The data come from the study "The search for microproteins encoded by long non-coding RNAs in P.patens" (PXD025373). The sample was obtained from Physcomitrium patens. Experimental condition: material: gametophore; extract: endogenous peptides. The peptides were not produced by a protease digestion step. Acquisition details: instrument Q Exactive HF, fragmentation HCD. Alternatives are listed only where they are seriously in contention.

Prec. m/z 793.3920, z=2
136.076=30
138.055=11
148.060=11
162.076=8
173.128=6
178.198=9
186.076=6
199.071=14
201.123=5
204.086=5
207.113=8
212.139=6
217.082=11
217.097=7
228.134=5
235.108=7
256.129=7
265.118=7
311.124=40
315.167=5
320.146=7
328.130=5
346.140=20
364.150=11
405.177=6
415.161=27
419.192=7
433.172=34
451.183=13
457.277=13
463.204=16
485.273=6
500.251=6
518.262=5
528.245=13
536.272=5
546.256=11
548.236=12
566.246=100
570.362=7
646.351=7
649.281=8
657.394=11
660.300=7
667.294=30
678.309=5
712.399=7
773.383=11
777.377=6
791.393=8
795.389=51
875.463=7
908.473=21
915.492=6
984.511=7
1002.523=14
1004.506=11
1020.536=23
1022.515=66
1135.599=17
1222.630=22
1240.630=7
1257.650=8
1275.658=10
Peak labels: {"148.060": "y1 +E", "311.124": "y2 +Y", "566.246": "y5 +PGT", "667.294": "y6 +T", "795.389": "y7 +K", "908.473": "y8 +L", "1022.515": "y9 +N", "1135.599": "y10 +I", "1222.630": "y11 +S", "217.082": "b2 +ES", "364.150": "b3 +F", "451.183": "b4 +S", "678.309": "b6 +IN", "791.393": "b7 +L", "1020.536": "b9 +KT", "1275.658": "b12 +PGT", "548.236": "y5-H2O", "649.281": "y6-H2O", "777.377": "y7-H2O", "1004.506": "y9-H2O", "199.071": "b2-H2O", "346.140": "b3-H2O", "433.172": "b4-H2O", "546.256": "b5-H2O", "660.300": "b6-H2O", "773.383": "b7-H2O", "1002.523": "b9-H2O", "1257.650": "b12-H2O", "173.128": "int. SI-CO", "201.123": "int. SI", "207.113": "int. SF-CO", "217.097": "int. SF-H2O", "228.134": "int. IN", "235.108": "int. SF", "256.129": "int. TPG", "265.118": "int. TY", "315.167": "int. SIN", "419.192": "int. PGTY", "457.277": "int. NLKT", "136.076": "imm(Y)"}
Likeliest peptide: ESFSINLKTPGTYE [99%]
Modified residues: none | Molecular formula: C71H108N16O25 | Calculated monoisotopic mass: 1584.7672 Da | Precursor mass error: +1.4 ppm | Matched intensity: 78% | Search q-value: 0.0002 | Protein match: Plastocyanin (LOC112274486, A9RT82) | Order not shown by the fragments: E1-S2, P10-T12